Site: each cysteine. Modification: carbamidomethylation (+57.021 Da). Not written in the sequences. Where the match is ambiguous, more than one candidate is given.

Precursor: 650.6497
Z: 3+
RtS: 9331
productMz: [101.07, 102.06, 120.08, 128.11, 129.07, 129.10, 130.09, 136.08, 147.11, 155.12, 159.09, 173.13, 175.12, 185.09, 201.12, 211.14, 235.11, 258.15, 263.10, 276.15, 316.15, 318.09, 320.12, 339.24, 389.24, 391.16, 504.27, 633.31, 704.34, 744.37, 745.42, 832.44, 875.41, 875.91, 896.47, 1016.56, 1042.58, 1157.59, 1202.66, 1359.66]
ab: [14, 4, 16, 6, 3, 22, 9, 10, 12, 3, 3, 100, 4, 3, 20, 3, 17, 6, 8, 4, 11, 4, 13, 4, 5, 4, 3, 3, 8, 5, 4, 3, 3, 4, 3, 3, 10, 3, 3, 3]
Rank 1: TVDFGASDDPLKAEDLEK 0.99
Mods: none
Calculated monoisotopic mass: 1948.9266 Da
Mass error: +0.4 ppm
Measured neutral mass: 1948.927 Da
Ion assignments: 147.11 [y1], 276.15 [y2], 389.24 [y3], 504.27 [y4], 633.31 [y5], 704.34 [y6], 832.44 [y7], 1042.58 [y9], 1359.66 [y12], 744.37 [y14^2+], 875.41 [y16^2+], 201.12 [b2], 316.15 [b3], 129.10 [y1-18], 130.09 [y1-17], 258.15 [y2-18], 173.13 [a2], 101.07 [internal GA-28], 129.07 [internal GA], 211.14 [internal PL], 235.11 [internal DF-28], 263.10 [internal DF], 318.09 [internal SDD], 320.12 [internal DFG], 339.24 [internal PLK], 391.16 [internal DFGA], 102.06 [Imm-E], 120.08 [Imm-F], 875.91 [y16^2+ 13C]

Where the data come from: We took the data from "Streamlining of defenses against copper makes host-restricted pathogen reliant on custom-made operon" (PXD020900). Taxon: Bordetella bronchiseptica. Recorded for this sample: material: cells; medium: Stainer-Scholte medium. Cleavage enzyme: trypsin. MS/MS acquired on Q Exactive.